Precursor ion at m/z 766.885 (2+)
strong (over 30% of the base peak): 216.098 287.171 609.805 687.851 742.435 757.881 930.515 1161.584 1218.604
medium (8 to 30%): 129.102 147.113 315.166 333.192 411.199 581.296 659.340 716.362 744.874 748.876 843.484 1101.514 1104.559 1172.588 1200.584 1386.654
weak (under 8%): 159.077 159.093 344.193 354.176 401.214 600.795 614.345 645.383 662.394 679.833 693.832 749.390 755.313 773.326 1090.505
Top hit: ASGVM(+15.99)KEDIYLYK, fairly high
Modified residues: oxidation on M5
Elemental formula: C69H109N15O22S
Calculated mass: 1531.7592 Da
Explained intensity: 50%
Bonds covered: 4 of 12
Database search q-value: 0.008
Taxon: Akkermansia muciniphila
Precursor neutral mass: 1531.755 Da
Ions assigned:
y1-H2O: 129.102
y1: 147.113
b2: 159.077
b3: 216.098
a4: 287.171
b4: 315.166
y9-H2O++: 600.795
y9++: 609.805
y10++: 659.340
y11++: 687.851
b12++: 693.832
p-H2O++: 757.881
y9-H2O: 1200.584
y9: 1218.604
b12: 1386.654

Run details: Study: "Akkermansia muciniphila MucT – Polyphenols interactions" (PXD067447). Derived from Akkermansia muciniphila ATCC BAA-835. Recorded for this sample: strain: MucT (ATCC BAA-835); material: cells; medium: basal medium; treatment: vehicle control; time: 12 h. For digestion, trypsin was used. The fragmentation method was HCD, and the measurements were made on Orbitrap Exploris 480.